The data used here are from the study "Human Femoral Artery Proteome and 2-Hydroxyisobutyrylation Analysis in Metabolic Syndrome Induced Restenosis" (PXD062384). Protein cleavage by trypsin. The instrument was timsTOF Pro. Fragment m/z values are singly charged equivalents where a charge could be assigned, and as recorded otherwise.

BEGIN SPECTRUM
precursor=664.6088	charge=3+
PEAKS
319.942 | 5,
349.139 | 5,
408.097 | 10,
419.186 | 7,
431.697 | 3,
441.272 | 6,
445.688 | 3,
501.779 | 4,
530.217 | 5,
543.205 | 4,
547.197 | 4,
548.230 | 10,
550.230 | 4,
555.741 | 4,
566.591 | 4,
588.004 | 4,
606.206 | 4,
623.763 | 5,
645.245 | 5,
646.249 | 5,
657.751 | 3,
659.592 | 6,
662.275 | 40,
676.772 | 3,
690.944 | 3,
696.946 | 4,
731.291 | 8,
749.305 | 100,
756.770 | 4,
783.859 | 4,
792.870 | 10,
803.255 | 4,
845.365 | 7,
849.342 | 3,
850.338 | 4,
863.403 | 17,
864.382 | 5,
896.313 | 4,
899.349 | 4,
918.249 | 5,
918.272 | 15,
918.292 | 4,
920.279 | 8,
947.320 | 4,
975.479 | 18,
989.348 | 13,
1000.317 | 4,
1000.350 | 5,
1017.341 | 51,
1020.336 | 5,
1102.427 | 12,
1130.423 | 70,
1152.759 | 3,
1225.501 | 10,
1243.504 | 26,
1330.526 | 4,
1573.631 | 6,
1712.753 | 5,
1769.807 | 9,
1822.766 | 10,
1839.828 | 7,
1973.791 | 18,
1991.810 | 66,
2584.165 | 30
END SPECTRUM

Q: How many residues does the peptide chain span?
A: 16 amino acid residues.

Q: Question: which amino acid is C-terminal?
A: That is arginine (R).

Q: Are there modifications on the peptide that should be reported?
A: Yes. Modification(s): cysteinylation on C1.

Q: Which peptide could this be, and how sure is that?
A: C(cys)GQEEHDVLLSNEEDR, 85% or other, 15%

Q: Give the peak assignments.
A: y6 = 749.305, b9 = 1130.423, prec = 1991.810, b8 = 1017.341, y5 = 662.275, b10 = 1243.504, y8 = 975.479, b7 = 918.272, a8 = 989.348, a9 = 1102.427, y13(2+) = 792.870, b3 = 408.097, y4 = 548.230, b10-18 = 1225.501, y15 = 1769.807, y6-18 = 731.291, y7-17 = 845.365, y3 = 419.186, internal DVLL = 441.272, b13 = 1573.631, y14 = 1712.753, y4-18 = 530.217, y5-17 = 645.245, y13-18(2+) = 783.859, b11 = 1330.526, b8-17 = 1000.317, b6 = 803.255, y7(2+) = 431.697

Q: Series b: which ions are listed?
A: b3, b6, b7, b8, b9, b10, b11 and b13.